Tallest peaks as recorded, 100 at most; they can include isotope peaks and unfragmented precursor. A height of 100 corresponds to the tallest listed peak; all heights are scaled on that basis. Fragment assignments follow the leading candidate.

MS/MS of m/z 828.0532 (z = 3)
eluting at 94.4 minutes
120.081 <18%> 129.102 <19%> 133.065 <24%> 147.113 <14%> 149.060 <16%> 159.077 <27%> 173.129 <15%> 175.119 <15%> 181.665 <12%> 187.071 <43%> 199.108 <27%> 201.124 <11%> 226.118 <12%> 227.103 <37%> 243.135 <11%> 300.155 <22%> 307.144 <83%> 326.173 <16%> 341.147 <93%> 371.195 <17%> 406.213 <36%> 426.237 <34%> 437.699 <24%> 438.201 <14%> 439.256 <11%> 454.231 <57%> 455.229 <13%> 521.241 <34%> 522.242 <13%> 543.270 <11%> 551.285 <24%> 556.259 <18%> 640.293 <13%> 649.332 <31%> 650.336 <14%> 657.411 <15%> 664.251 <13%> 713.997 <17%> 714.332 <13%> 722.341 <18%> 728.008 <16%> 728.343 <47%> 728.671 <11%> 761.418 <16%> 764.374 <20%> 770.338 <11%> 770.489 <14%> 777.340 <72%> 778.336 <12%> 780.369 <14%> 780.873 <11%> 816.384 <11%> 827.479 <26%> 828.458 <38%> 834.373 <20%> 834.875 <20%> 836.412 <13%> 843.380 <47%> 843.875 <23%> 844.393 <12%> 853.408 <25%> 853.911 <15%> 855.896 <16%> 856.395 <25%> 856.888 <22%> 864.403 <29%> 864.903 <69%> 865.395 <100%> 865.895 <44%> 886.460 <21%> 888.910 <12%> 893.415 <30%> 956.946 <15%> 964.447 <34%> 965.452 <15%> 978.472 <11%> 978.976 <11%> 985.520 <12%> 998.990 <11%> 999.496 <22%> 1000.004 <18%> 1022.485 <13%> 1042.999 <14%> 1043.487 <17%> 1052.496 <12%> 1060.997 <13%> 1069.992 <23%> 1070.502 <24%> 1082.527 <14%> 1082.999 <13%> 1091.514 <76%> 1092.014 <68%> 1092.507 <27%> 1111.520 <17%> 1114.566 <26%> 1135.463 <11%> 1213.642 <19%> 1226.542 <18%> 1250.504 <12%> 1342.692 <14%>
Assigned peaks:
- y1 +K, 147.113
- y2 +C[Carbamidomethyl], 307.144
- y3 +V, 406.213
- y4 +D, 521.241
- y5 +K, 649.332
- y6 +D, 764.374
- y7 +E, 893.415
- y8 +A, 964.447
- y9 +F, 1111.520
- y9++, 556.259
- y10 +D, 1226.542
- y15++, 853.408
- y18++ +E[Cation:Al]NL, 1043.487
- b2 +DA, 187.071
- b3 +I, 300.155
- b6 +PE[Cation:Al]N, 664.251
- b7 +L, 777.340
- y1-H2O, 129.102
- y11-H2O++, 640.293
- y19-H2O++, 1082.999
- b8-H2O, 856.395
- a2, 159.077
- Imm-F, 120.081
- y4 M+1, 522.242
- y5 M+1, 650.336
- b7 M+1, 778.336
- y15++ M+1, 853.911
- y8 M+1, 965.452
Proposed sequence: DAIPENLPPLTADFAEDKDVC[Carbamidomethyl]K and an aluminium ion in place of three protons (+23.958 Da), position not fixed by the fragments
Est. probability: 90%
Source protein: Albumin (ALB, P02769)
Measured neutral mass: 2481.138 Da

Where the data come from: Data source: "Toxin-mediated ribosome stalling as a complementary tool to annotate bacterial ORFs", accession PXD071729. This one is from Mycobacterium tuberculosis H37Rv. Protease: trypsin. Spectra from Orbitrap Eclipse.